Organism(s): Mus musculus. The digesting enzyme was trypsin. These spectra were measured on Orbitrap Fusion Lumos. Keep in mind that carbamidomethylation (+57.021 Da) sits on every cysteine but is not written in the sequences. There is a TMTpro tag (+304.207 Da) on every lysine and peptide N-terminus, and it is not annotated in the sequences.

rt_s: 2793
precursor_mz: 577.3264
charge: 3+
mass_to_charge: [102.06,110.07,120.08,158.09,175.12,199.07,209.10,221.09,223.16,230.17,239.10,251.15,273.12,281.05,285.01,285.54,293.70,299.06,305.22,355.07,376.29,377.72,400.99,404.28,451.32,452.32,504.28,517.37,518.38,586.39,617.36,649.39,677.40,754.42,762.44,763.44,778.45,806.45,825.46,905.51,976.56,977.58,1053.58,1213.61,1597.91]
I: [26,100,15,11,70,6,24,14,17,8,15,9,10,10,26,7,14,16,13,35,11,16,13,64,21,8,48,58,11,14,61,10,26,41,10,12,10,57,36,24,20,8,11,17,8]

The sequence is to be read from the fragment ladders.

Precursor at m/z 577.3264 and 3+, hence neutral mass 1728.957 Da.

y series, read from the C-terminus, starting from water plus a proton (19.018):
y1 175.12: +156.10 = R
y 504.28: +329.16 = a stretch that the mass alone does not identify
y 617.36: +113.08 = L/I
y 754.42: +137.06 = H
y 825.46: +71.04 = A
y 1053.58: +228.12 = a gap that could be D + L/I, or E + V
y 1213.61: +160.03 = C(+57.02)
Difference between MH+ and the last y ion: 516.35 = a gap that could be L/I + V, after taking off the terminal +304.21

b ladder from the N-terminus, baseline proton = 1.007:
b1 404.28: +403.27 = V with the terminal +304.21
b2 517.37: +113.09 = L/I
b3 677.40: +160.03 = C(+57.02)
b4 806.45: +129.05 = E
b5 905.51: +99.06 = V
b6 976.56: +71.05 = A

These singly charged ions give only part of the sequence: VLCEVAHL[329.16]R. Mass does not tell L from I, so L stands for either.

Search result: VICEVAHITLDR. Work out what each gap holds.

329.16 Da is TLD, whose residues add up to 329.159.
Calculated mass 1728.952 Da; observed 1728.957 Da.

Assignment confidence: firm, 99%
What each peak is:
- immonium E, 102.06
- immonium H, 110.07
- y1-NH3, 158.09
- y1, 175.12
- int. AH, 209.10
- int. HI-CO, 223.16
- int. HI, 251.15
- y2-NH3, 273.12
- cleaved tag, 305.22
- a1, 376.29
- y6++, 377.72
- b1, 404.28
- y4, 504.28
- b2, 517.37
- y5, 617.36
- b3, 677.40
- y6, 754.42
- a4, 778.45
- b4, 806.45
- y7, 825.46
- b5, 905.51
- b6, 976.56
- y9, 1053.58
- y10, 1213.61